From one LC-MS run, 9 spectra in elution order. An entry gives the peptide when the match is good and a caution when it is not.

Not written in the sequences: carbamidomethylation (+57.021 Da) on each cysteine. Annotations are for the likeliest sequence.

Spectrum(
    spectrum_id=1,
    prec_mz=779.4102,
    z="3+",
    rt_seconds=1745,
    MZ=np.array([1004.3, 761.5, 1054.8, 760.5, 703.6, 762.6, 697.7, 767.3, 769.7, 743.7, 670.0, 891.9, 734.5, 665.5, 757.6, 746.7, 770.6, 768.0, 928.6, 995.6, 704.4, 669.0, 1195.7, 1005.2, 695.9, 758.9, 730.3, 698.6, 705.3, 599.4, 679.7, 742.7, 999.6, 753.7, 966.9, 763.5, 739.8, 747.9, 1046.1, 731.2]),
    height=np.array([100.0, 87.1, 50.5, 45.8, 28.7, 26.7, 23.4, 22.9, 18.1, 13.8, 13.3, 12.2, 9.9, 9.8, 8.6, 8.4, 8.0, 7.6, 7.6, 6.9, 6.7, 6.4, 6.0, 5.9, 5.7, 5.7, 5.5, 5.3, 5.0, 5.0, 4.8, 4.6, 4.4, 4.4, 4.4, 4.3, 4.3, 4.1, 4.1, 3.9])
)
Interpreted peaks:
mz,ion
928.6,y9+
999.6,y10+ +A
1195.7,y12+ +PV
891.9,y17++
1004.3,y19++ +PQ
670.0,y19+++
1054.8,y20++ +T
669.0,b12++
757.6,y7-NH3+
703.6,y6+ or y20+++
Best candidate: VQTPQSPHQHPVAPGAIADKEK as its M+1 isotope (90%)
Modifications: none; Taxon: Mus musculus; Residues whose order the peaks leave open: V1-Q2, P4-Q5, S6-H10, P11-V12, P14-K22

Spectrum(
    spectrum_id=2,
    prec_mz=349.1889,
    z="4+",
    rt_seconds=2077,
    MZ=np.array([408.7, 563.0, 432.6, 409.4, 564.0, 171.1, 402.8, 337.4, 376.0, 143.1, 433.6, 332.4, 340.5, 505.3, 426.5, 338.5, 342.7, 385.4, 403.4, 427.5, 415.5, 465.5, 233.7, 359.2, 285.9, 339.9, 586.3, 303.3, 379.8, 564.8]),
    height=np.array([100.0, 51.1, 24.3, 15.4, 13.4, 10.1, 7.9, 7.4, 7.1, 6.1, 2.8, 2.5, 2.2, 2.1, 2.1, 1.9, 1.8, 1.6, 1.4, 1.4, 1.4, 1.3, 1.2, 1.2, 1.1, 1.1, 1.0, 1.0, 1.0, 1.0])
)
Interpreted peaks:
mz,ion
505.3,y8++
337.4,y8+++
563.0,y9++ +N(+0.98)
408.7,y10+++ +V
432.6,y11+++ +A
171.1,b2+ +VA
143.1,a2+
Best candidate: VAVN(+0.98)GVHLHYQR (95%)
Modifications: deamidation on N4; Taxon: Mus musculus; Residues whose order the peaks leave open: G5-R12

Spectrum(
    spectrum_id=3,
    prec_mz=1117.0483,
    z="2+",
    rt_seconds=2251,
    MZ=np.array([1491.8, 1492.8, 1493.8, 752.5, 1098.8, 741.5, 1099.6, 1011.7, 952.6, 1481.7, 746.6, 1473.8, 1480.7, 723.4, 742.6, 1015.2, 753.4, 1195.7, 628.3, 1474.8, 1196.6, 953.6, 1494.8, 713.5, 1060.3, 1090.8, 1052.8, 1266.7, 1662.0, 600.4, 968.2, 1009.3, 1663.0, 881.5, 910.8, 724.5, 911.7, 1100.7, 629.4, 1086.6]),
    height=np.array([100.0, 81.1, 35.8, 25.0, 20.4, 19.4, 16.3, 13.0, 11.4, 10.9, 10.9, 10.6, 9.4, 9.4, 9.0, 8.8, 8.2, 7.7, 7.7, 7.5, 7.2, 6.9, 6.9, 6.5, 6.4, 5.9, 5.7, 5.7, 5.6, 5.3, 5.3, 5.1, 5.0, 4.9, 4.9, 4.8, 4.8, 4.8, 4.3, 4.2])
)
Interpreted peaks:
mz,ion
752.5,y8+
881.5,y9+ +E
952.6,y10+ +A
1195.7,y13+ +GGE
1266.7,y14+ +A
1491.8,y16+ +PQ
746.6,y16++
1662.0,y18+ +GI
968.2,y21++ +DSA
1011.7,y22++ +S
1060.3,y23++ +P
628.3,b7+
741.5,b8+ +I
1480.7,b16+
1015.2,b22++
1473.8,y16-H2O+
723.4,b8-H2O+
600.4,a7+
713.5,a8+
724.5,b8-H2O+ iso1
742.6,b8+ iso1
753.4,y8+ iso1
953.6,y10+ iso1
1196.6,y13+ iso1
1492.8,y16+ iso1
1663.0,y18+ iso1
Best candidate: LPSDSAGIPQAGGEAEPHATAAGK as its M+1 isotope (98%)
Modifications: none; Taxon: Mus musculus; Residues whose order the peaks leave open: D4-A6, P9-Q10, G12-E14, P17-A22, G23-K24

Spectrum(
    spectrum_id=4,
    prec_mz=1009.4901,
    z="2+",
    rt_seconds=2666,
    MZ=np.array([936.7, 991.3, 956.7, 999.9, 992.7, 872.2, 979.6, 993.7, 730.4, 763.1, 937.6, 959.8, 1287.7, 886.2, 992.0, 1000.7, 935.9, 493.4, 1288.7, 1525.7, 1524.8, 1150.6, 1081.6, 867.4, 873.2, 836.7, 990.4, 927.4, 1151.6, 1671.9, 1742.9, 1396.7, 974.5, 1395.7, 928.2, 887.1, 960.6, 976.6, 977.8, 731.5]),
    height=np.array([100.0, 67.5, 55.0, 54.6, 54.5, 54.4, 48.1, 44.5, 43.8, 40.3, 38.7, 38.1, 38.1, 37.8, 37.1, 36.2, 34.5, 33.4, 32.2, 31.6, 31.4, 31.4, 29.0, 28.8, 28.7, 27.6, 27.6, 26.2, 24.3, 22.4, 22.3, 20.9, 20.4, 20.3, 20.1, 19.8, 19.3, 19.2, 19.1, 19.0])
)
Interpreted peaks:
mz,ion
493.4,y4+
936.7,y8+
1150.6,y10+ +TL
1287.7,y11+ +H
886.2,y15++
959.8,y16++ +F
730.4,b6+
867.4,b7+ +H
1081.6,b9+ +TL
1395.7,b12+ +SNL
1524.8,b13+ +E
763.1,b13++
1671.9,b14+ +F
836.7,b14++
1742.9,b15+ +A
872.2,b15++
999.9,p-H2O++
731.5,b6+ iso1
937.6,y8+ iso1
1151.6,y10+ iso1
1288.7,y11+ iso1
1396.7,b12+ iso1
1525.7,b13+ iso1
Best candidate: VFCGHEHTLSNLEFAQK as its M+1 isotope (99%)
Modifications: only the fixed ones; Taxon: Mus musculus; Residues whose order the peaks leave open: C3-E6, T8-L9, S10-L12, Q16-K17

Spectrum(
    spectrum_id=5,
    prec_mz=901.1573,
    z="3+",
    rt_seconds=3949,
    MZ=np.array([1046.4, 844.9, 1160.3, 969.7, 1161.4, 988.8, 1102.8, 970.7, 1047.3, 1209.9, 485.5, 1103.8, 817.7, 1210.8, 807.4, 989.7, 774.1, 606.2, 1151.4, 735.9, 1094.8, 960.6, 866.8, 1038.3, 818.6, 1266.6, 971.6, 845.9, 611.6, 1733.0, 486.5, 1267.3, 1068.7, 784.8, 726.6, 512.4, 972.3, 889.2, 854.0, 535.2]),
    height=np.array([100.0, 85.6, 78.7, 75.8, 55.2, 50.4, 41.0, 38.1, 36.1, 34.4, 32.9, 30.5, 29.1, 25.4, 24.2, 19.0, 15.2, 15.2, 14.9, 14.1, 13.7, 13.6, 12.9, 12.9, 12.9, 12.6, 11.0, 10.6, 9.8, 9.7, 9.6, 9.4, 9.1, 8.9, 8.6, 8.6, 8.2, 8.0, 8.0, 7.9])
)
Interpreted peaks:
mz,ion
969.7,y9+
1068.7,y10+ +V
535.2,y10++
606.2,y12++ +AA
784.8,y15++ +IED
988.8,y19++
1046.4,y20++ +N(+0.98)
1102.8,y21++ +L
1160.3,y22++ +D
774.1,y22+++
1209.9,y23++ +V
1266.6,y24++ +L
611.6,b6+
817.7,b16++
1733.0,b17+ +V
866.8,b17++
485.5,y9++ or y14+++
726.6,b7+ or y6-H2O+
1151.4,y22-H2O++ or y22-NH3++
970.7,y9+ iso1
Best candidate: AVLVDLN(+0.98)GTLHIEDAAVPGAQEALKR (50%); or anything else (50%)

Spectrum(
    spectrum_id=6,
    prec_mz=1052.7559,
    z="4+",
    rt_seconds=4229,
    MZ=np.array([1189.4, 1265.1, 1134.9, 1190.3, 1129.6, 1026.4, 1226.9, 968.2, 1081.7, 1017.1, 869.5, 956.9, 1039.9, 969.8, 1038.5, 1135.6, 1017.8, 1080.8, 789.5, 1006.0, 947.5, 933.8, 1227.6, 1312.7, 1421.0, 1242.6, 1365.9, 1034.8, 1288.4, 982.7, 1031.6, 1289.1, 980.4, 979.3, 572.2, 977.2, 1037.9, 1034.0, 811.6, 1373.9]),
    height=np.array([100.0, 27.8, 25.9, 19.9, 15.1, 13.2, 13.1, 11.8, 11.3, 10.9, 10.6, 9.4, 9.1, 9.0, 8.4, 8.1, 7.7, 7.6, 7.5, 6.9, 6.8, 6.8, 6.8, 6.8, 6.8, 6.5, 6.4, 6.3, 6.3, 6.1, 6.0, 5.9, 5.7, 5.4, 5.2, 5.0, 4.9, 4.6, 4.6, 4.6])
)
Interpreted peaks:
mz,ion
789.5,y14++
956.9,y26+++
1189.4,y31+++
1226.9,y32+++ +I
947.5,b9-H2O+
1134.9,y30+++ or b31-H2O+++
Best candidate: GSQAANIYCINFNQDASLICVSSDHGTVHIFAAEDPKR as its M+2 isotope (65%); or anything else (35%)

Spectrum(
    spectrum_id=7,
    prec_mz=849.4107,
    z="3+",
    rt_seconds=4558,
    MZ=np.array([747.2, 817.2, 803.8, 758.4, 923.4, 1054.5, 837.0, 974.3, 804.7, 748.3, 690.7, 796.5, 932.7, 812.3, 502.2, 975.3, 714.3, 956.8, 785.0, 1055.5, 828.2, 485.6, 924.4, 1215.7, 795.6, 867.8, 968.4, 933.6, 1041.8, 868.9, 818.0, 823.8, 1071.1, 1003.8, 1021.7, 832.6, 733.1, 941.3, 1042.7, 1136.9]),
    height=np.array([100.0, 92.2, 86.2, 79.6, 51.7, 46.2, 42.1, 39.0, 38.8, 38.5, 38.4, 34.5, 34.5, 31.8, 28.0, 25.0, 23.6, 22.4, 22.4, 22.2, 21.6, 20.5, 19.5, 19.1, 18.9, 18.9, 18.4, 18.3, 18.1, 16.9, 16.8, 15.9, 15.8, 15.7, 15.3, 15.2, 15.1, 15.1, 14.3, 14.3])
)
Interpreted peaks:
mz,ion
502.2,y4+
812.3,y6+ +ET(+79.97)
941.3,y7+ +E
1054.5,y8+ +L
968.4,y15++
758.4,y18+++ +KPL
690.7,b11++
747.2,b12++ +L
803.8,b13++ +L
867.8,b14++ +E
932.7,b15++ +E
714.3,y6-H3PO4+
974.3,b16-H3PO4++
923.4,b15-H2O++ or y7-H2O+
817.2,p-H3PO4+++
1055.5,y8+ iso1
Best candidate: ICKPLHELIM(+15.99)QLLEET(+79.97)PEEK (95%)
Modifications: oxidation on M10 and phosphorylation on T16; Taxon: Mus musculus; Residues whose order the peaks leave open: I1-C2, K3-L5, H6-Q11, P17-K20

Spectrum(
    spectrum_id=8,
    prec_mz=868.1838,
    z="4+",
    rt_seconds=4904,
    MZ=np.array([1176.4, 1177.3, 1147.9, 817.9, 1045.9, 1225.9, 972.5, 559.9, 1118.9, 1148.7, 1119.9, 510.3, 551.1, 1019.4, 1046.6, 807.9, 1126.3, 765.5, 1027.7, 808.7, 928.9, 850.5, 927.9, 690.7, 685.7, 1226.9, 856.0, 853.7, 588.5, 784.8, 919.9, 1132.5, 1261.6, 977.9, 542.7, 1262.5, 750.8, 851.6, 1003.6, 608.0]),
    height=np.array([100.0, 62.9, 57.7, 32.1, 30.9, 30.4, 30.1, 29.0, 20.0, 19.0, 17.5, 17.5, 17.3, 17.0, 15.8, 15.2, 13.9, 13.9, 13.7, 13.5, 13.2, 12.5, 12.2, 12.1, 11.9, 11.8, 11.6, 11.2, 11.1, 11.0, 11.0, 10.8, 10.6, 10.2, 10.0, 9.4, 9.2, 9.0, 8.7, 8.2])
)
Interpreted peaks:
mz,ion
817.9,y6+
972.5,y16++
1045.9,y17++ +F
1147.9,y19++ +GF
1176.4,y20++ +G
1225.9,y21++ +V
1261.6,y22++ +A
1118.9,b9+
690.7,b12++ +GGF
1119.9,b9+ iso1
Best candidate: YRQENQEAVGGFFSQIGELYVVHHLWAYK as its M+1 isotope (50%); or YRQENQEAVGGFFSQ(+0.98)IGELYVVHHLWAYK (30%); or anything else (20%)

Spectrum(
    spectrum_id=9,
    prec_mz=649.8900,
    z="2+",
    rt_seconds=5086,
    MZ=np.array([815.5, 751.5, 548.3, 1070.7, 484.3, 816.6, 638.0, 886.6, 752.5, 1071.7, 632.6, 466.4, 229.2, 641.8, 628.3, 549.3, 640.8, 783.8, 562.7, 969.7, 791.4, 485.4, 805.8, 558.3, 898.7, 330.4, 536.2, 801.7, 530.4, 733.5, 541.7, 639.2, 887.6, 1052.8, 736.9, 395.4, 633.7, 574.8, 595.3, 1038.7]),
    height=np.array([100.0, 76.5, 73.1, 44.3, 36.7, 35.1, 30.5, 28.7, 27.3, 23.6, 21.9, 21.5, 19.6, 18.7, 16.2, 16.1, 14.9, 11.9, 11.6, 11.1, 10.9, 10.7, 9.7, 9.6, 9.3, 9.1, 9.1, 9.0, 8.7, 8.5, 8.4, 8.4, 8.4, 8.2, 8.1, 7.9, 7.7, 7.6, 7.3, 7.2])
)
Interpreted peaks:
mz,ion
229.2,y2+ +PL
548.3,y5+ +FAT
815.5,y8+ +PGL
886.6,y9+ +A
484.3,b5+
751.5,b8+ +PGL
898.7,b9+ +F
969.7,b10+ +A
1070.7,b11+ +T
530.4,y5-H2O+
395.4,b4-H2O+
466.4,b5-H2O+
733.5,b8-H2O+
640.8,p-H2O++
485.4,b5+ iso1
549.3,y5+ iso1
752.5,b8+ iso1
816.6,y8+ iso1
887.6,y9+ iso1
1071.7,b11+ iso1
Best candidate: VVTIAPGLFATPL (99%)
Modifications: none; Taxon: Mus musculus; Residues whose order the peaks leave open: V1-I4, P6-L8, P12-L13

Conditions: Organism of origin: Mus musculus. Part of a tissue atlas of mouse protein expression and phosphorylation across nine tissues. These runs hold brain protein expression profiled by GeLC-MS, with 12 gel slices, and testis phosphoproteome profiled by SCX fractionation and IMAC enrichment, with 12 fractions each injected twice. Peptides were generated by digestion with trypsin. Instrument: LTQ Orbitrap, CID. The fragment scans are low resolution (about ±0.5 m/z).